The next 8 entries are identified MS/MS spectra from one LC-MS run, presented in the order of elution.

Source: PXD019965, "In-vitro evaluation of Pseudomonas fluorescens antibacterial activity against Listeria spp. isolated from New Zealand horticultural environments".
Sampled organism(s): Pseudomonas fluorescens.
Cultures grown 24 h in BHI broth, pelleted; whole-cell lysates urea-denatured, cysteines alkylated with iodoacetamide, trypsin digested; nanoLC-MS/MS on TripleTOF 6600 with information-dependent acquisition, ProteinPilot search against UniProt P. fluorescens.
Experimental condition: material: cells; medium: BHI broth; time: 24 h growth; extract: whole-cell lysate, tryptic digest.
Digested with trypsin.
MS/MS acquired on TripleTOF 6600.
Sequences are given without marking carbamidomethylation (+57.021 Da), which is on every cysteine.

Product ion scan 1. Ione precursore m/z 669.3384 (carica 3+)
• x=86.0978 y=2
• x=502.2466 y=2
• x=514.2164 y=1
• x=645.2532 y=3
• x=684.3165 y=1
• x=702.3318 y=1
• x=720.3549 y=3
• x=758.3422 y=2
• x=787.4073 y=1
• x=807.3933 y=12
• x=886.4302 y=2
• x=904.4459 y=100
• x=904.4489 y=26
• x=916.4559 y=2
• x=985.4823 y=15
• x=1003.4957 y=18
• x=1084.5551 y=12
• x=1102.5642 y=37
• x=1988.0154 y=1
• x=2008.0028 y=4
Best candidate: LSSIKEEESVPSAEEMIK
Chance of being right: 90%
Modifications: none | Formula: C85H144N20O33S | Precursor error: +0.4 ppm | Explained intensity: 86% | Taxon: Pseudomonas fluorescens
What each peak is: 86.10 -> immonium L/I, 502.25 -> b9^2, 514.22 -> int PSAEE, 645.25 -> int PSAEEM, 720.35 -> y6, 787.41 -> b7, 807.39 -> y7, 886.43 -> y8-18, 904.45 -> y8, 916.46 -> b8, 985.48 -> b9-18, 1003.50 -> b9, 1084.56 -> b10-18, 1102.56 -> b10

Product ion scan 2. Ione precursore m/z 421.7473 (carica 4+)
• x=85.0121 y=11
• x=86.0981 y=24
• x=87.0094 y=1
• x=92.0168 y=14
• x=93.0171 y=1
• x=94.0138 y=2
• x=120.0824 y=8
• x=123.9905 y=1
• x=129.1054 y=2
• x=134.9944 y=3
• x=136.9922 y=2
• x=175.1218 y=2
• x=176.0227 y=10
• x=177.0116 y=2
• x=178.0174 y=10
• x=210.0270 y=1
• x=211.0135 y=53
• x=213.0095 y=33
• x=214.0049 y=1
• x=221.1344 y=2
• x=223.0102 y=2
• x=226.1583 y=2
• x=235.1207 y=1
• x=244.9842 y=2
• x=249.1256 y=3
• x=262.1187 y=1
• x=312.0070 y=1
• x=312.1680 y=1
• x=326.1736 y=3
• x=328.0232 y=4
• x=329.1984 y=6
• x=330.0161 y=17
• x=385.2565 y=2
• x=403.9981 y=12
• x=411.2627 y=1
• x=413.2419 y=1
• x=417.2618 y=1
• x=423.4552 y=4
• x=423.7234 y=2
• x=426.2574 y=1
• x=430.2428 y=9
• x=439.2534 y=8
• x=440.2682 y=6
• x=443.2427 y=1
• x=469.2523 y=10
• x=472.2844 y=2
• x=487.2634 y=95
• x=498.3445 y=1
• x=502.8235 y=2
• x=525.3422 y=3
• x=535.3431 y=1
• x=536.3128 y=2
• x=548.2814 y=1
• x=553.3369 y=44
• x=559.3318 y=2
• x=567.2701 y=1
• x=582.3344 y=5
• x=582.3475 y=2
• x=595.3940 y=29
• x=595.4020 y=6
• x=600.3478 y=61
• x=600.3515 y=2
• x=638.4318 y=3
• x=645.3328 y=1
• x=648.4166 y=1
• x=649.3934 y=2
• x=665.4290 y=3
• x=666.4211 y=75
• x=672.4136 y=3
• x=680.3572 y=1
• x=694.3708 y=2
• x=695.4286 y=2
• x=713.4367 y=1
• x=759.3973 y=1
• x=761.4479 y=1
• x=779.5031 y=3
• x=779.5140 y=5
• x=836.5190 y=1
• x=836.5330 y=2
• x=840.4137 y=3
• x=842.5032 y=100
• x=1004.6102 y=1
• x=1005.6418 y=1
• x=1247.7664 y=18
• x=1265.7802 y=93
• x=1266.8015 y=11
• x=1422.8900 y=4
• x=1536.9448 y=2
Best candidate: FNPHAIPELPKPVPK
Chance of being right: 90%
Modifications: none | Formula: C81H126N20O19 | Precursor error: +5.5 ppm | Explained intensity: 5%
What each peak is: 86.10 -> immonium L/I, 120.08 -> immonium F, 262.12 -> b2, 567.27 -> b5, 648.42 -> y6-17, 665.43 -> y6, 680.36 -> b6, 759.40 -> b7-18, 1004.61 -> y9

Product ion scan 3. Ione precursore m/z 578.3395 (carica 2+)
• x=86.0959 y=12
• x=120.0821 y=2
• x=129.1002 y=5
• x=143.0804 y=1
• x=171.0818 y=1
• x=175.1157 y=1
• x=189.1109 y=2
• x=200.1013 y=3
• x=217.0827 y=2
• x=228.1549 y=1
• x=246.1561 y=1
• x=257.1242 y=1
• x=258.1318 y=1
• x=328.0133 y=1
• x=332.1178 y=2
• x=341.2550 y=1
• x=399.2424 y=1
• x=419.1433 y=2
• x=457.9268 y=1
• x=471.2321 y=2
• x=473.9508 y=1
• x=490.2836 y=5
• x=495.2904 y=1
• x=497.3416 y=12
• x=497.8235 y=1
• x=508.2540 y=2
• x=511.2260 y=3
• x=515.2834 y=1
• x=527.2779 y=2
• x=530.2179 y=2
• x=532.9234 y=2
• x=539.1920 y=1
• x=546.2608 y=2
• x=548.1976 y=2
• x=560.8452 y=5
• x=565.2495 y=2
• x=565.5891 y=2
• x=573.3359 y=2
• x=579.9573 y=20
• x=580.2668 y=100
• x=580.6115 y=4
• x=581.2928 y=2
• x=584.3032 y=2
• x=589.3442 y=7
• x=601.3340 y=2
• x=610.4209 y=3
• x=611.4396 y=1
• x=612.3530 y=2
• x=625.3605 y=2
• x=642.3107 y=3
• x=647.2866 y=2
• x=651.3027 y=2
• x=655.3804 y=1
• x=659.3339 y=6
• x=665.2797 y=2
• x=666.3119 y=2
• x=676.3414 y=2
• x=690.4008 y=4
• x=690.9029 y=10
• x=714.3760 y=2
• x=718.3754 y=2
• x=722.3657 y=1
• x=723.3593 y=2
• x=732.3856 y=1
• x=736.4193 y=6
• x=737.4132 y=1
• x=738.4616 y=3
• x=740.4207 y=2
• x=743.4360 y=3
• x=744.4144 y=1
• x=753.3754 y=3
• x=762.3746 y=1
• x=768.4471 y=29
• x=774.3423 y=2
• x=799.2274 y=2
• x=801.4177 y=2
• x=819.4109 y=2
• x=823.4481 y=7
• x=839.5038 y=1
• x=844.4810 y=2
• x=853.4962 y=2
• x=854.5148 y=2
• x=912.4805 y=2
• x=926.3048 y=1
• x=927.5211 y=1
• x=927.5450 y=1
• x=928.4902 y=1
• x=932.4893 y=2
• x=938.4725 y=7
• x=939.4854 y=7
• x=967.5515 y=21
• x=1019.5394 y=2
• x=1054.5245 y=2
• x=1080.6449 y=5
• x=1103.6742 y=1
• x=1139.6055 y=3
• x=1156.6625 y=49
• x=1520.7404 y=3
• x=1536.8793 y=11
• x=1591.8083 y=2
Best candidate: KVLGVIQDNLG
Chance of being right: 90%
Modifications: none | Formula: C51H90N14O16 | Precursor error: -1.3 ppm | Explained intensity: 14%
What each peak is: 86.10 -> immonium L/I, 341.26 -> b3, 497.34 -> b5, 546.26 -> y5, 610.42 -> b6, 642.31 -> y6-17, 659.33 -> y6, 967.55 -> b9, 1080.64 -> b10

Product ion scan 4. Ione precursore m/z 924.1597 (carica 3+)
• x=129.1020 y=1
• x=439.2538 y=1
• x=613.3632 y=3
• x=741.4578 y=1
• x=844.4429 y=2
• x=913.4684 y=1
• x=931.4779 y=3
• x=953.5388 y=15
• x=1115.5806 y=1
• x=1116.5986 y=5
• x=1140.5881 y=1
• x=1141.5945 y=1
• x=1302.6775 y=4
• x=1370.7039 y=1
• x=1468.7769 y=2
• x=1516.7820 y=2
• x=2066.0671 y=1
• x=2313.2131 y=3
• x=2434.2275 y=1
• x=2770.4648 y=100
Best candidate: SELKSAEVSPLLDVWYPDKPINAAK
Chance of being right: 90%
Modifications: none | Formula: C127H200N30O39 | Precursor error: -0.6 ppm | Explained intensity: 96% | Taxon: Pseudomonas fluorescens
What each peak is: 129.10 -> y1-18, 439.25 -> int PLLD, 613.36 -> y6, 741.46 -> y7, 844.44 -> b8, 913.47 -> b9-18, 931.48 -> b9, 953.54 -> y9, 1116.60 -> y10, 1141.59 -> b11, 1302.68 -> y11, 1468.78 -> b14, 1516.78 -> y13, 2313.21 -> y21, 2770.46 -> precursor

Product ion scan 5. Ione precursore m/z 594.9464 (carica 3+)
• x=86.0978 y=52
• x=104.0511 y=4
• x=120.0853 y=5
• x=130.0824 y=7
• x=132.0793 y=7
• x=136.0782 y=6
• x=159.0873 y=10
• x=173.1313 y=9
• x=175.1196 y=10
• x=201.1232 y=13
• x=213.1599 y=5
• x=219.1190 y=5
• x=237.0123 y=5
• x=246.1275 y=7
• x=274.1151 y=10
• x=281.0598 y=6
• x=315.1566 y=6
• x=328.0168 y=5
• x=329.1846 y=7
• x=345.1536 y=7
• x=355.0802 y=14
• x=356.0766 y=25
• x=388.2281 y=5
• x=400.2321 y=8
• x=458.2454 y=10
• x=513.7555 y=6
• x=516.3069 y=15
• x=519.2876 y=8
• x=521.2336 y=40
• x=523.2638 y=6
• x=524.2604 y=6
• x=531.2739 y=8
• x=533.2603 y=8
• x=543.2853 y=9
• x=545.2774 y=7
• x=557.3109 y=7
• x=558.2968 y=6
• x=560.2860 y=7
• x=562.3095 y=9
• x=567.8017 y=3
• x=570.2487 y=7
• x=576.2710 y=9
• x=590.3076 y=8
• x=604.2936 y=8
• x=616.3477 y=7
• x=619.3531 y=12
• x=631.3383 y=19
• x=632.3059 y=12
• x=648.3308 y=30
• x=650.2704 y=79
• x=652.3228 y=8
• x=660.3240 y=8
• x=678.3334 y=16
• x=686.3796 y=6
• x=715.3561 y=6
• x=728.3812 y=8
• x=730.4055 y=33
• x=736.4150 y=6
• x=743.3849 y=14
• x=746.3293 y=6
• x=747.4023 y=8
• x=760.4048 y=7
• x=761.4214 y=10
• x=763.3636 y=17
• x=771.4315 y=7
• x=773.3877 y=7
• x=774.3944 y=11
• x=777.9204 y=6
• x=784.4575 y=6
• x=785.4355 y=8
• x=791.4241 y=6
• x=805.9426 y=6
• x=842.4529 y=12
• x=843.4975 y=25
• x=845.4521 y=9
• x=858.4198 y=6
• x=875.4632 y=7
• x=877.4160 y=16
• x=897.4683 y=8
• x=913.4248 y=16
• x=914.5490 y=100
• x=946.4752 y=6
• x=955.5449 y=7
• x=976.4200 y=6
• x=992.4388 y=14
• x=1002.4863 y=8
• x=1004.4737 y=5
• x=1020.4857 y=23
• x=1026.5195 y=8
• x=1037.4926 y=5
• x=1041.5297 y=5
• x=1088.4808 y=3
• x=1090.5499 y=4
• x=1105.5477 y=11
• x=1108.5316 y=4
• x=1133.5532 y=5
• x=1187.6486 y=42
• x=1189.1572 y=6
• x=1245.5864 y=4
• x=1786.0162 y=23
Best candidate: TVQWYLDNLEWCR
Chance of being right: 99%
Modifications: only the fixed ones | Formula: C81H115N21O23S | Precursor error: -1.2 ppm | Explained intensity: 30%
What each peak is: 86.10 -> immonium L/I, 136.08 -> immonium Y, 173.13 -> a2, 175.12 -> y1, 201.12 -> b2, 329.18 -> b3, 521.23 -> y3, 650.27 -> y4, 660.32 -> b5-18, 678.33 -> b5, 746.33 -> y5-17, 763.36 -> y5, 773.39 -> b6-18, 774.39 -> b6-17, 791.42 -> b6, 877.42 -> y6, 992.44 -> y7, 1002.49 -> b8-18, 1020.49 -> b8, 1088.48 -> y8-17, 1133.55 -> b9, 1245.59 -> b10-17

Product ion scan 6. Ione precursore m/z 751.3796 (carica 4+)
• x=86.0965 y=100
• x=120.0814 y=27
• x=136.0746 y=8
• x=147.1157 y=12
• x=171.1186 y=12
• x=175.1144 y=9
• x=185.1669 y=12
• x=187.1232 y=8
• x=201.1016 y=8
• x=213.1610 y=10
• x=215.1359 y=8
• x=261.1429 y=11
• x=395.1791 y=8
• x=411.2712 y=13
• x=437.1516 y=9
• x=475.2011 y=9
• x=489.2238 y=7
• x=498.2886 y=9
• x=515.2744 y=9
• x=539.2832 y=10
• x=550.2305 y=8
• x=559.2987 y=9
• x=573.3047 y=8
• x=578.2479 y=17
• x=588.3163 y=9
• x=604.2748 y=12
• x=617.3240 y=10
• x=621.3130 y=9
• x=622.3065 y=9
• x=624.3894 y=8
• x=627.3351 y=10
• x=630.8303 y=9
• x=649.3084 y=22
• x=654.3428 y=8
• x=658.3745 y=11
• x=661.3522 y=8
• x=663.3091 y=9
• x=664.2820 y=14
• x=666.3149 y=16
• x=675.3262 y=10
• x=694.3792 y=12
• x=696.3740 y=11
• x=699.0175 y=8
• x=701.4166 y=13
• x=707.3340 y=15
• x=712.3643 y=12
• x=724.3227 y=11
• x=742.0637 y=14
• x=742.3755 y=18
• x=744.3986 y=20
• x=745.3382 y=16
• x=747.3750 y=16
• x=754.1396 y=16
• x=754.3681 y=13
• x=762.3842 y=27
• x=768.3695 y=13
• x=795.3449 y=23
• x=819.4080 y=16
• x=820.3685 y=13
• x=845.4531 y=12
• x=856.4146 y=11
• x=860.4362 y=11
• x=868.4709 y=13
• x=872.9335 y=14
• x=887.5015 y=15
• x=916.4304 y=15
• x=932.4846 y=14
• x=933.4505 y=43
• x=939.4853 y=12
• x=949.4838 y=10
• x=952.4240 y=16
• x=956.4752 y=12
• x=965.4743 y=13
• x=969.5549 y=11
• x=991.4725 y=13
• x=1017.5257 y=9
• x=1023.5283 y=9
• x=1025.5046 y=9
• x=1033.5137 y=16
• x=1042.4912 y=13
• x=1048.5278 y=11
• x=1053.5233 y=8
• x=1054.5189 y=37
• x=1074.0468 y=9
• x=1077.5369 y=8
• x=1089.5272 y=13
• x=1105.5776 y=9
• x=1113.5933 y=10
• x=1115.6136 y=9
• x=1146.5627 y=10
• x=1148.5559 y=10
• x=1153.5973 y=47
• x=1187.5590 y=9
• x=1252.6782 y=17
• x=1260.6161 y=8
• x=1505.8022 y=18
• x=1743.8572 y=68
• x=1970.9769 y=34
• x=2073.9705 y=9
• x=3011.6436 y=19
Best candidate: LVCEFIGNVNIFDTQVVDDAEGHAVLK
Chance of being right: 99%
Modifications: only the fixed ones | Formula: C133H208N34O43S | Precursor error: +1.3 ppm | Explained intensity: 37%
What each peak is: 86.10 -> immonium L/I, 120.08 -> immonium F, 147.12 -> y1, 185.17 -> a2, 213.16 -> b2, 437.15 -> int CEF, 550.23 -> int CEFI, 624.39 -> y6, 649.31 -> b5, 762.38 -> b6, 819.41 -> b7, 916.43 -> b8-17, 933.45 -> b8, 939.49 -> y9, 1054.52 -> y10, 1146.56 -> b10, 1153.60 -> y11, 1252.68 -> y12, 1743.86 -> y16, 1970.98 -> y18

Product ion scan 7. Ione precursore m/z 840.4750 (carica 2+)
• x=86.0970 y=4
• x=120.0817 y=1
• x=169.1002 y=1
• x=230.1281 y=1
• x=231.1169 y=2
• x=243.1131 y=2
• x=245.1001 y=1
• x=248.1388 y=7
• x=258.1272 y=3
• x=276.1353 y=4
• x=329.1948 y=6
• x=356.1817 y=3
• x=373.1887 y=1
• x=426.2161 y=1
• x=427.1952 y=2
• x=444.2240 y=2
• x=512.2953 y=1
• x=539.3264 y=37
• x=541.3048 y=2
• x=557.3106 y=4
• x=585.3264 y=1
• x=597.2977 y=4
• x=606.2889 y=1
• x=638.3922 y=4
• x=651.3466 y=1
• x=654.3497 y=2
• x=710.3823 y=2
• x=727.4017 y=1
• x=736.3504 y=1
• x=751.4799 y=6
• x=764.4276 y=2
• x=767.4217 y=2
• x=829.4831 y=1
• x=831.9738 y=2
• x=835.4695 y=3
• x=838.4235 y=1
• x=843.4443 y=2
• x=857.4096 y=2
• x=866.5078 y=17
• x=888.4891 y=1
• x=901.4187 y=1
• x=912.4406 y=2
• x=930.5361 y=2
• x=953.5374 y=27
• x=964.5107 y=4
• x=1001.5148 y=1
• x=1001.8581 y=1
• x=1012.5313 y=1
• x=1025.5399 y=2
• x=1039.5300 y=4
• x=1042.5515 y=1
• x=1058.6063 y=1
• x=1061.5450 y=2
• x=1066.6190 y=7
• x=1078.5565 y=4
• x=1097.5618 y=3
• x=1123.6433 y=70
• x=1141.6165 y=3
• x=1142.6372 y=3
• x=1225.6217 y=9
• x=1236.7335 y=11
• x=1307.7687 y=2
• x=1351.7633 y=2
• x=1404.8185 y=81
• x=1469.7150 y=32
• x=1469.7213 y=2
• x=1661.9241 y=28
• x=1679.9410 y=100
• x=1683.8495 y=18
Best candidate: QFPALGLSDLVPLPGR
Chance of being right: 99%
Modifications: none | Formula: C78H126N20O21 | Precursor error: -3.1 ppm | Explained intensity: 73%
What each peak is: 86.10 -> immonium L/I, 120.08 -> immonium F, 248.14 -> a2, 258.13 -> b2-18, 276.14 -> b2, 329.19 -> y3, 373.19 -> b3, 426.22 -> b4-18, 427.20 -> b4-17, 444.22 -> b4, 539.33 -> y5, 557.31 -> b5, 597.30 -> b6-17, 638.39 -> y6, 710.38 -> b7-17, 727.40 -> b7, 751.48 -> y7, 831.97 -> precursor-17^2, 866.51 -> y8, 912.44 -> b9-17, 953.54 -> y9, 1025.54 -> b10-17, 1042.55 -> b10, 1066.62 -> y10, 1123.64 -> y11, 1141.62 -> b11, 1236.73 -> y12, 1307.77 -> y13, 1351.76 -> b13, 1404.82 -> y14, 1679.94 -> precursor

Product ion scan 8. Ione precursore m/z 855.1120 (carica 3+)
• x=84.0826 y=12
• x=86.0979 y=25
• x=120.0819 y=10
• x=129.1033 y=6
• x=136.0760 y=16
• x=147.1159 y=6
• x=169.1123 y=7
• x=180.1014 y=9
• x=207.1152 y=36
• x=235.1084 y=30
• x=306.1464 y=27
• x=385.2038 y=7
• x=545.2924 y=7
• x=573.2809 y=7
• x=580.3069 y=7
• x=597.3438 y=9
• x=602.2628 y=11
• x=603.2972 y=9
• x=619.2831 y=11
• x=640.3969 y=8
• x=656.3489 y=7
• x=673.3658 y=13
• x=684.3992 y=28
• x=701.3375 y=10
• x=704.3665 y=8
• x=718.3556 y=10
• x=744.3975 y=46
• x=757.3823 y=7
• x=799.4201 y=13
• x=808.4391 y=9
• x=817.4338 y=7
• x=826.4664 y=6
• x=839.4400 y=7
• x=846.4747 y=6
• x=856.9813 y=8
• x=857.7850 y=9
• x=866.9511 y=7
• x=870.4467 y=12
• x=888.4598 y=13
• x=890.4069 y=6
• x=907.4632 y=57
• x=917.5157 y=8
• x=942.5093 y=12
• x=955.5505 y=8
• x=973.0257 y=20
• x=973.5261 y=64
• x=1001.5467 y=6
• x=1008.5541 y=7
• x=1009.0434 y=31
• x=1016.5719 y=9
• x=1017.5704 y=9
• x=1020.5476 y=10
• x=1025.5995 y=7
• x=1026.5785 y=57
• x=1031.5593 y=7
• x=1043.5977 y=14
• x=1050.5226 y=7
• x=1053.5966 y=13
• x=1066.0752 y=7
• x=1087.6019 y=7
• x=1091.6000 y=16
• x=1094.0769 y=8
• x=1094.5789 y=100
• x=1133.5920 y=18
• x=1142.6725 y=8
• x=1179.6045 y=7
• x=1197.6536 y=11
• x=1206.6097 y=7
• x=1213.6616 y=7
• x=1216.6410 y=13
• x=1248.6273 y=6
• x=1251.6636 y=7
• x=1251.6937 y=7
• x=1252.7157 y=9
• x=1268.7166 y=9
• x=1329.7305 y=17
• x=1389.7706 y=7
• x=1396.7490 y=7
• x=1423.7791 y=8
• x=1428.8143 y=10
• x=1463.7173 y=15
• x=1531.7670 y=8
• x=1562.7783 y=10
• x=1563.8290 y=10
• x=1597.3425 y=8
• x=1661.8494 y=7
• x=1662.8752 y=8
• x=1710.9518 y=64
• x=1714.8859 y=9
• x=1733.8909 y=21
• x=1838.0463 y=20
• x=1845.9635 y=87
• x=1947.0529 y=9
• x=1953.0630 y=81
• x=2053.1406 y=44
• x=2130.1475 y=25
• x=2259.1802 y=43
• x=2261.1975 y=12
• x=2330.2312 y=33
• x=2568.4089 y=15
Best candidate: AYAAGNAVIAVVGDLTRAEAEAMTAK
Chance of being right: 90%
Modifications: none | Formula: C110H183N31O37S | Precursor error: +1.2 ppm | Explained intensity: 23%
What each peak is: 86.10 -> immonium L/I, 129.10 -> y1-18, 136.08 -> immonium Y, 207.12 -> a2, 235.11 -> b2, 306.15 -> b3, 602.26 -> b7-17, 619.28 -> b7, 701.34 -> b8-17, 718.36 -> b8, 866.95 -> y17^2, 973.03 -> y19^2, 1001.55 -> b11, 1008.55 -> y20^2, 1094.08 -> y22^2, 1463.72 -> y14, 1562.78 -> y15, 1661.85 -> y16, 1714.89 -> y17-18, 1845.96 -> y18, 2130.15 -> y21